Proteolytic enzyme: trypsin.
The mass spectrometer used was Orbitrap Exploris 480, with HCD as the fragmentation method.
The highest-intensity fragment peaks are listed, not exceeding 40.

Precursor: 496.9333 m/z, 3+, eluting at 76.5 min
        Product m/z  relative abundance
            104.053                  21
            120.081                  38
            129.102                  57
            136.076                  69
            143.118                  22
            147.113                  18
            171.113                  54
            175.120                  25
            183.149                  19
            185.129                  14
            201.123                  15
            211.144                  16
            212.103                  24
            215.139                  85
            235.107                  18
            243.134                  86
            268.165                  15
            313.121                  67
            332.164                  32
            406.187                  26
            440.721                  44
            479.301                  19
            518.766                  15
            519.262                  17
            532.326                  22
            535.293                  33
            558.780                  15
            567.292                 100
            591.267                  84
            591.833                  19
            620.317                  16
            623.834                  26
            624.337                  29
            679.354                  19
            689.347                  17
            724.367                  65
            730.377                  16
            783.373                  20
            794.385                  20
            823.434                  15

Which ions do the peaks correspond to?
ion	m/z
y1+	175.120
y4+	532.326
y5+	679.354
y6+	794.385
y8++	518.766
y9++	567.292
y10++	623.834
b2+	243.134
y9-CH4SO++	535.293
y9-NH3++	558.780
y10-CH4SO++	591.833
a2+	215.139
imm(M)	104.053
imm(F)	120.081
y10++ 13C	624.337

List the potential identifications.
1. IELPNKDM(ox)PFLR (prob. 99%)

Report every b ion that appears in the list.
b2.

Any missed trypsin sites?
No cut occurred after K6, so the count is 1.